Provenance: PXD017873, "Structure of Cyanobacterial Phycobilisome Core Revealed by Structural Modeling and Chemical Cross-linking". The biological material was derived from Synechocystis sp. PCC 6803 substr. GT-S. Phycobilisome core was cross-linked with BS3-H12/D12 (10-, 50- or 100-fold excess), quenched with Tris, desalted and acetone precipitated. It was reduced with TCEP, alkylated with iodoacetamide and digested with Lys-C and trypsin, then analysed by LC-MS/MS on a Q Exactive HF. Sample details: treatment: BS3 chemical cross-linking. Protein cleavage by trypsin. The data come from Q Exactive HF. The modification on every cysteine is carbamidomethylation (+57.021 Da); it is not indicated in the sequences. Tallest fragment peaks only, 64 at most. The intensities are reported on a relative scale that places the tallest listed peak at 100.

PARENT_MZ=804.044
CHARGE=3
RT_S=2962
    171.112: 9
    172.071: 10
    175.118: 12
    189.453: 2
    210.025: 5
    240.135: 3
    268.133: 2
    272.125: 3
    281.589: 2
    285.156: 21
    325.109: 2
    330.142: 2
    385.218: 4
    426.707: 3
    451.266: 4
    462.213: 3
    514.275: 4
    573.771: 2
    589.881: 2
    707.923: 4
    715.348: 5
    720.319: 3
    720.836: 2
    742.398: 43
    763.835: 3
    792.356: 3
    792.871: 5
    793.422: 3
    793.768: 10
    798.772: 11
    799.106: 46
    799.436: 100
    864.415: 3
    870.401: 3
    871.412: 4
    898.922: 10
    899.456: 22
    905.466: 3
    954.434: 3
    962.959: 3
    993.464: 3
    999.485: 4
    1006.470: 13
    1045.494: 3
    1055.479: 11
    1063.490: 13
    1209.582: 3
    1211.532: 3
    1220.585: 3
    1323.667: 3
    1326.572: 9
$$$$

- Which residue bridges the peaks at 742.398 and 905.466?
  Delta = 163.068; match: tyrosine (Y) (residue mass 163.063).

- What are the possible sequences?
  NGLNSQGGVSFESNNYPGHYIR
Match probability: 99%
Not ruled out: none in contention

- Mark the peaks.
  b2 172.071 | y1 175.118 | b3-NH3 268.133 | b3 285.156 | int. NSQ 330.142 | y3 451.266 | y6 742.398 | y13++ 792.356 | y15++ 870.401 | y16++ 898.922 | y7 905.466 | y17-NH3++ 954.434 | y17++ 962.959 | y18++ 1006.470 | y19++ 1063.490 | y10 1220.585

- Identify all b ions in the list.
  b2 and b3.